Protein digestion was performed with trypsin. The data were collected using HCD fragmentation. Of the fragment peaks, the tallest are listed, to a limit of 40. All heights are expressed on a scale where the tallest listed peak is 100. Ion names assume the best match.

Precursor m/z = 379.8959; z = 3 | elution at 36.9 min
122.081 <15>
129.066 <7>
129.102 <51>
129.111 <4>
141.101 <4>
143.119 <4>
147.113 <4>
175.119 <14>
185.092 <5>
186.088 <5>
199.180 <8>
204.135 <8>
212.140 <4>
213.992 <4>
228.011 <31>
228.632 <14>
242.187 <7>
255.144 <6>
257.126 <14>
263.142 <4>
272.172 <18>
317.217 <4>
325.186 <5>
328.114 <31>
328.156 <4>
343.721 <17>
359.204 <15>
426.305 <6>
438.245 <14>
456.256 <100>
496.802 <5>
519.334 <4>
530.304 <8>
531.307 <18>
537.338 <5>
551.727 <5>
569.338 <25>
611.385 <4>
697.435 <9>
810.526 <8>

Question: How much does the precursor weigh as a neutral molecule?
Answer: 1136.666 Da, the result of (m/z minus 1.00728) times 3.

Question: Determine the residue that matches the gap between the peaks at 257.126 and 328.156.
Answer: Gap of 71.030 observed, consistent with residue mass 71.037 for alanine (A).

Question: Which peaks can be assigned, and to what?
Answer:
129.066	b2+
175.119	y1+
185.092	int. PS
186.088	int. GQ
228.632	y4++
242.187	int. LK
255.144	y2-NH3+
257.126	b3+
272.172	y2+
328.156	b4+
359.204	y3+
426.305	int. ALKL
438.245	y4-H2O+
456.256	y4+
496.802	y9-NH3++
569.338	b6+
697.435	y6+
810.526	y7+

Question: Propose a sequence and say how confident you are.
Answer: AGQALKLPSPR
Chance of being right: 0.99

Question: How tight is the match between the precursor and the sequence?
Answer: The mass error is -0.6 ppm, as the calculated m/z is 379.8961.